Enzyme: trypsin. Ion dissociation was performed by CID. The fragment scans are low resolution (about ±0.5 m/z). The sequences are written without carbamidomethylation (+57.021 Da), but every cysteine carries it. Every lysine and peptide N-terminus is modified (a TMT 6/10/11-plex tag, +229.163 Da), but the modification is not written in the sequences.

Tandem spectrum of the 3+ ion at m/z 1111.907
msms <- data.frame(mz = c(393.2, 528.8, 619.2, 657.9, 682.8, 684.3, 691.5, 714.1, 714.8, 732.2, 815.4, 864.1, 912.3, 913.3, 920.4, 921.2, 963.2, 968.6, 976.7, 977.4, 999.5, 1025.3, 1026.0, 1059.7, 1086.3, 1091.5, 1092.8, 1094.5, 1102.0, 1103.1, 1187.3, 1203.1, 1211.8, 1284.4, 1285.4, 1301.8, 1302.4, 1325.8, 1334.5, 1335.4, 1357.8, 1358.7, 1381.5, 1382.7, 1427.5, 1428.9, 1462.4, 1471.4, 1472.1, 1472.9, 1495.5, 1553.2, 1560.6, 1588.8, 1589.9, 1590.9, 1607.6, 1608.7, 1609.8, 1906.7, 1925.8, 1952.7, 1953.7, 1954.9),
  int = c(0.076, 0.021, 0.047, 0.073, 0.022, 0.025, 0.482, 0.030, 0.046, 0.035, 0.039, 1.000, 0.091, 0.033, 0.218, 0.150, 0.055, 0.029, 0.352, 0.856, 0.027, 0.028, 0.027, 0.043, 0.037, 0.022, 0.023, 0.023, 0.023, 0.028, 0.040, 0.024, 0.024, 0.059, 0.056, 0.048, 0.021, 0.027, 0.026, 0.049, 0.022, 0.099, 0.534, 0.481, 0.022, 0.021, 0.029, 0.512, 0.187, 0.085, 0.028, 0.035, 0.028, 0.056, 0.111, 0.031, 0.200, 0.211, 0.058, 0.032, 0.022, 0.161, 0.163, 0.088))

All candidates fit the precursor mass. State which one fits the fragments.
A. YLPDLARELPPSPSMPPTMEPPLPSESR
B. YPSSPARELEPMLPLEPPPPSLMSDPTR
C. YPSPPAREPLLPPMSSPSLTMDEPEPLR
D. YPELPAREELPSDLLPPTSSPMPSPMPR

D, YPELPAREELPSDLLPPTSSPMPSPMPR. b and y ions that find a matching peak: 7 for A, 3 for B, 3 for C and 28 for D.

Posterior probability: 0.99
Assignments: 393.2: b1; 528.8: b7++; 619.2: b3; 657.9: b9++; 684.3: y6; 691.5: y13++; 732.2: b4; 864.1: b13++; 912.3: y8; 913.3: y8 isotope; 920.4: b14++; 977.4: b15++; 1025.3: b16++; 1086.3: y10; 1187.3: y11; 1211.8: b20++; 1284.4: y12; 1285.4: y12 isotope; 1301.8: y24++; 1325.8: b22++; 1358.7: y25++; 1381.5: y13; 1471.4: y27++; 1607.6: y15; 1608.7: y15 isotope; 1906.7: y18; 1952.7: b15; 1953.7: b15 isotope